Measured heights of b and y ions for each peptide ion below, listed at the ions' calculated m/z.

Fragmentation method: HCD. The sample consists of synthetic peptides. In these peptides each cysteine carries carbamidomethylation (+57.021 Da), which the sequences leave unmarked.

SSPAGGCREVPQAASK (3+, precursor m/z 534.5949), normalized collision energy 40
147.11 403 (y1+), 175.07 281 (b2+), 234.14 519 (y2+), 305.18 230 (y3+), 376.22 223 (y4+), 601.33 406 (y6+), 630.31 599 (y12++), 665.83 999 (y13++),
714.36 439 (y14++), 728.34 109 (b15++)

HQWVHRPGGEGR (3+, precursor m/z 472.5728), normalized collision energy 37
175.12 731 (y1+), 181.10 229 (y3++), 232.14 372 (y2+), 266.12 317 (b2+), 364.69 61 (y7++), 433.22 252 (y8++), 475.23 205 (y5+), 482.76 224 (y9++),
572.28 776 (y6+), 575.80 999 (y10++), 621.30 70 (b11++), 639.83 735 (y11++)

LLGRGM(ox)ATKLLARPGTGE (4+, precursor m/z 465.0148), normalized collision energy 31
148.06 392 (y1+), 205.08 186 (y2+), 227.18 205 (b2+), 400.72 27 (y8++), 408.72 14 (b8++), 457.26 49 (y9++), 460.20 208 (y5+), 466.62 57 (b13+++),
472.77 364 (b9++), 497.32 82 (b5+), 517.98 37 (b15+++), 521.31 115 (y10++), 529.31 144 (b10++), 544.29 999 (y16+++), 551.66 92 (b16+++), 570.67 240 (b17+++),
571.83 14 (y11++), 581.99 939 (y17+++), 616.30 149 (y6+), 687.34 859 (y7+), 715.39 41 (b7+), 800.43 983 (y8+), 816.44 73 (b8+), 913.51 558 (y9+),
944.53 29 (b9+), 1041.61 65 (y10+)

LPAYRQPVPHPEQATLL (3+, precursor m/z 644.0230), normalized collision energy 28
132.10 746 (y1+), 211.14 73 (b2+), 245.19 460 (y2+), 282.18 22 (b3+), 346.23 16 (y3+), 445.24 14 (b4+), 463.27 74 (b8++), 580.32 132 (b10++),
601.33 31 (y11++), 601.35 31 (b5+), 693.37 183 (b12++), 757.40 356 (b13++), 771.42 24 (y7+), 792.92 739 (b14++), 843.44 999 (b15++), 860.46 32 (y15++),
899.98 533 (b16++), 908.99 37 (y16++), 925.53 317 (b8+), 1005.54 17 (y9+), 1022.58 18 (b9+), 1159.64 304 (b10+)